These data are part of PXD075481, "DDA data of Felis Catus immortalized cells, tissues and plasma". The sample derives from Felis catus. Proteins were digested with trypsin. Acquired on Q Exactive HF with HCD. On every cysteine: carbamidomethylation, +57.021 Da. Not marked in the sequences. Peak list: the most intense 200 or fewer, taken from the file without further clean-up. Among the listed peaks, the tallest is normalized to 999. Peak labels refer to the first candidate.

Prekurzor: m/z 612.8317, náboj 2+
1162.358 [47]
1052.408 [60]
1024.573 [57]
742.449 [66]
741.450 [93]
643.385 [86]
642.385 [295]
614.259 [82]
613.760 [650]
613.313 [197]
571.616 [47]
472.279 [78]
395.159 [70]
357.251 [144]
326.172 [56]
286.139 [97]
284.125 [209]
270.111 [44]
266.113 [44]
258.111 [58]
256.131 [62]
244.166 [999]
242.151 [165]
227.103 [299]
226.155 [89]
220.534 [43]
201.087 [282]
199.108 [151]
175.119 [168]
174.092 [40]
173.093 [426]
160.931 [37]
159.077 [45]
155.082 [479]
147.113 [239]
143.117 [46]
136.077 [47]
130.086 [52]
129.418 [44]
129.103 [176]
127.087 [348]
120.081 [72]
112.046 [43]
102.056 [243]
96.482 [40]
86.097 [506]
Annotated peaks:
147.11: y1 +K
244.17: y2 +P
357.25: y3 +L
472.28: y4 +D
642.39: y6 +AV
741.45: y7 +V
1024.57: y10 +GPE
201.09: b2 +AE
258.11: b3 +G
129.10: y1-H2O
130.09: y1-NH3
226.16: y2-H2O
173.09: a2
127.09: int. GP-CO
155.08: int. GP
199.11: int. PE-CO
227.10: int. PE
266.11: int. EGP-H2O
284.13: int. EGP
286.14: int. AVD
326.17: int. PEV
86.10: imm L/I
102.06: imm E
643.39: y6 iso1
742.45: y7 iso1
Possible sequences:
  AEGPEVAVDLPK - 0.99
Modifications: none
Theoretical neutral mass: 1223.6398 Da
Precursor error: +7.4 ppm
Backbone bonds with an ion: 8 of 11
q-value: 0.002
Source protein: AHNAK nucleoprotein (AHNAK, A0ABI8ARF9)
Residues: 3399-3410
Species: Felis catus
Measured neutral mass: 1223.649 Da